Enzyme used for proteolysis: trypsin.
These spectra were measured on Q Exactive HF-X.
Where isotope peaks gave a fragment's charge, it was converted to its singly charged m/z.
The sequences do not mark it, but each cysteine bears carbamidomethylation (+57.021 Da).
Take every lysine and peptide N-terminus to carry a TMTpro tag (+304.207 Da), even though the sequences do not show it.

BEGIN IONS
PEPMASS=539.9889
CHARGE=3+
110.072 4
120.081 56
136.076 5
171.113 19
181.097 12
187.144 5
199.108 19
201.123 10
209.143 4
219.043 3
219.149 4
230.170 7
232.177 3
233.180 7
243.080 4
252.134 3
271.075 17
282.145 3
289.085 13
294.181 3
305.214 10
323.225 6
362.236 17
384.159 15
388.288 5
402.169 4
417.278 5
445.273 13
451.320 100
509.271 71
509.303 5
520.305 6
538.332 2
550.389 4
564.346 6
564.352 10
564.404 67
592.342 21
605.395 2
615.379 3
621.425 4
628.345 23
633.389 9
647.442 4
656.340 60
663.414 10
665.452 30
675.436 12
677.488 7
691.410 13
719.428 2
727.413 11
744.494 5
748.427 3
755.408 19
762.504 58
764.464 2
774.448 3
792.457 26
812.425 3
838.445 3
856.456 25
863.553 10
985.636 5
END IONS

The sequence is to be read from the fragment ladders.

Charge 3+ and m/z 539.9889 put the neutral mass of the precursor at 1616.945 Da.

y ladder, read from the C-terminal end, beginning with water plus a proton (19.018):
y1 451.320: +432.302 = K(+304.21)
y2 564.404: +113.084 = L/I
y3 665.452: +101.048 = T
y4 762.504: +97.052 = P
y5 863.553: +101.049 = T
Difference between MH+ and the last y ion: 754.40 = an open gap

b series, reading in from the N-terminus, initial value a proton (1.007):
b1 362.236: +361.229 = G with the terminal +304.21
b2 509.271: +147.035 = M(+15.99)
b3 656.340: +147.069 = F
b4 755.408: +99.068 = V
b5 856.456: +101.048 = T

Sequence matched: GM(+15.99)FVTPTIK (theoretical mass 1616.946 Da). The ladders do not distinguish L from I.

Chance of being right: 0.99
Marked peaks:
| m/z | ion |
|---|---|
| 120.081 | immonium F |
| 171.113 | int(TP-CO) |
| 181.097 | int(TP-H2O) |
| 199.108 | int(TP) |
| 201.123 | int(VT) |
| 305.214 | whole tag |
| 362.236 | b1 |
| 445.273 | b2-CH4SO |
| 451.320 | y1 |
| 509.271 | b2 |
| 564.404 | y2 |
| 592.342 | b3-CH4SO |
| 628.345 | a3 |
| 647.442 | y3-H2O |
| 656.340 | b3 |
| 665.452 | y3 |
| 691.410 | b4-CH4SO |
| 727.413 | a4 |
| 744.494 | y4-H2O |
| 755.408 | b4 |
| 762.504 | y4 |
| 792.457 | b5-CH4SO |
| 838.445 | b5-H2O |
| 856.456 | b5 |
| 863.553 | y5 |